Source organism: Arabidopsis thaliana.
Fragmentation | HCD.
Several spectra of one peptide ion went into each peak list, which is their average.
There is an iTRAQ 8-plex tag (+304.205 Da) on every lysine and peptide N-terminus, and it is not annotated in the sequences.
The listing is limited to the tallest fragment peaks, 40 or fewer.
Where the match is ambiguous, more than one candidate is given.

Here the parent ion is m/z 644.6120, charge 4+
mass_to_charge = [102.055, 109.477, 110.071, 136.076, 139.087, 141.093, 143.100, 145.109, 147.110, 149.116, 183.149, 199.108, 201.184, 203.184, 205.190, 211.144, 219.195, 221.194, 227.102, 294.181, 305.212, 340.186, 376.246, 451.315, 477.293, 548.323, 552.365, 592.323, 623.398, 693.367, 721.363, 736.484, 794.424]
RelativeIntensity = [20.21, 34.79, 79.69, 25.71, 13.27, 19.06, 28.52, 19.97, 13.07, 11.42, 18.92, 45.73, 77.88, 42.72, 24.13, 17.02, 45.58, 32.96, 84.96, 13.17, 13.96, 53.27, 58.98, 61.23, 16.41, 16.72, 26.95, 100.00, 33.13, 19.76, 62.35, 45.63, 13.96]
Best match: ATDETPELMPLTHVLATK
Conf.: fairly high
Elemental formula: C100[13C]14H191N27[15N]2O35S | Explained intensity: 65% | Backbone bonds with an ion: 8 of 17
Peak identities: 451.315: y1 | 552.365: y2 | 623.398: y3 | 736.484: y4 | 376.246: b1 | 477.293: b2 | 592.323: b3 | 721.363: b4 | 693.367: a4 | 183.149: internal-PL-CO | 199.108: internal-TP | 211.144: internal-PL | 227.102: internal-PE | 340.186: internal-PEL | 548.323: internal-PLTHV | 102.055: imm E | 110.071: imm H | 305.212: tag ion